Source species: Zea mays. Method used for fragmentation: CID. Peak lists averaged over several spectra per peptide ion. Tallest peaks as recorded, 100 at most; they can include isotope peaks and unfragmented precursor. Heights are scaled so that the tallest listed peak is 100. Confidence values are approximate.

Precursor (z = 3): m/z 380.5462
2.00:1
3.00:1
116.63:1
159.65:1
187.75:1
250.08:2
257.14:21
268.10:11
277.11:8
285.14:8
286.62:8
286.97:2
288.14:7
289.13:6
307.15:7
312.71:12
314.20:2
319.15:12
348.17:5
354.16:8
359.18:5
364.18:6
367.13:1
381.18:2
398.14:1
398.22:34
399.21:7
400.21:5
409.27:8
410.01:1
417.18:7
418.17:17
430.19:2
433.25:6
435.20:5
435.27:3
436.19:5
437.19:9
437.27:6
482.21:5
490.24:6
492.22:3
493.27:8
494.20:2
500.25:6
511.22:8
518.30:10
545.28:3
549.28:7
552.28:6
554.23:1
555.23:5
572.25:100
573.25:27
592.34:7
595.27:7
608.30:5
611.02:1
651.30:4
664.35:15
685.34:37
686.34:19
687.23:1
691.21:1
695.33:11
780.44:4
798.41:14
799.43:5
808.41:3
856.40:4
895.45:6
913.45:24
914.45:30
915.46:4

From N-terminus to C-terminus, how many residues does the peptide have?
Length: 9 residues.

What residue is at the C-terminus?
R, that is, arginine.

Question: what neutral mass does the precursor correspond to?
Using (m/z − 1.00728) × 3, the mass is 1138.617 Da.

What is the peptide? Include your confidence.
ILDLIHEMR, 99%

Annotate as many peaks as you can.
435.20: y3+ +EMR, 572.25: y4+ +H, 286.62: y4++, 685.34: y5+ +I, 798.41: y6+ +L, 913.45: y7+ +D, 288.14: y2-H2O+, 289.13: y2-NH3+, 417.18: y3-H2O+, 418.17: y3-NH3+, 555.23: y4-NH3+, 437.27: b4-H2O+, 314.20: a3+, 398.14: HEM internal, 493.27: LIHE internal, 511.22: IHEM internal, 573.25: y4+ isotope, 686.34: y5+ isotope, 799.43: y6+ isotope